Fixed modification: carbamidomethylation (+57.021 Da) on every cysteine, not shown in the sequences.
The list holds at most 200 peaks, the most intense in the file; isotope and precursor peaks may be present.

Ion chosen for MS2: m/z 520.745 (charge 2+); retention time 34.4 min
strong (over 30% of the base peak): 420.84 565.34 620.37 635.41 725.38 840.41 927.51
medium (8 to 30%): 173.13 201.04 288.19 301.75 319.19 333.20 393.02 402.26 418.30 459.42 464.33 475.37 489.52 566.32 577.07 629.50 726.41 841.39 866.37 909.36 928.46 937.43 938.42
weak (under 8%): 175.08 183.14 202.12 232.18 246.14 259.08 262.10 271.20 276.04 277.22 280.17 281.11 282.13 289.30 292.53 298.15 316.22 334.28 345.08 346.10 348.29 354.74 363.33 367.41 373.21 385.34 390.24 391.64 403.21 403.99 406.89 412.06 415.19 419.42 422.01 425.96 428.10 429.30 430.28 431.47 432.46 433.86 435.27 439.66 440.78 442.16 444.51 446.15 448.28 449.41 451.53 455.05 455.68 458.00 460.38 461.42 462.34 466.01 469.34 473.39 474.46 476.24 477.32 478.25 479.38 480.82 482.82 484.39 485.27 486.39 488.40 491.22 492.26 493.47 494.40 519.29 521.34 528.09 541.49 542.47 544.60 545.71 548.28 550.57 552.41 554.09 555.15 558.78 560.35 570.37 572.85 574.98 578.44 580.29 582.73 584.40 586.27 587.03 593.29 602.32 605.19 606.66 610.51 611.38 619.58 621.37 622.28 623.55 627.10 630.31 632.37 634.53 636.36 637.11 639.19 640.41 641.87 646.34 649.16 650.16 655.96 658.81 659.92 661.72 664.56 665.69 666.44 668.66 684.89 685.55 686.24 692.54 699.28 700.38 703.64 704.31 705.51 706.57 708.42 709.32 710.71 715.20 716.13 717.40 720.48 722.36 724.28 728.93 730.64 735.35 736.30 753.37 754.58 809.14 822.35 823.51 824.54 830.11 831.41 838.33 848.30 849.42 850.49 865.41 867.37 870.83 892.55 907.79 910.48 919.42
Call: LSDCYNLR
Assignment confidence: 99%
Explained intensity: 45%
Source protein: Trafficking protein particle complex III-specific subunit 85 (TRS85, P46944)
Location: 566-573
Organism: Saccharomyces cerevisiae
Order not fixed by the main ion series: none
What each peak is:
mz,ion
173.13,a2+
175.08,y1+
201.04,b2+
288.19,y2+ or a3+
298.15,b3-H2O+
316.22,b3+
402.26,y3+
403.21,y3+ isotope
420.84,y6++
464.33,y7++
476.24,b4+
477.32,b4+ isotope
565.34,y4+
566.32,y4+ isotope
639.19,b5+
725.38,y5+
726.41,y5+ isotope
736.30,b6-NH3+
753.37,b6+
822.35,y6-H2O+
823.51,y6-H2O+ isotope
840.41,y6+
841.39,y6+ isotope
849.42,b7-NH3+
850.49,b7-NH3+ isotope
866.37,b7+
867.37,b7+ isotope
909.36,y7-H2O+
927.51,y7+
928.46,y7+ isotope

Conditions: organism=Saccharomyces cerevisiae. Digestion was done with trypsin. MS/MS on LTQ Orbitrap Velos, fragmentation by CID. Fragment tolerance: 0.5 m/z.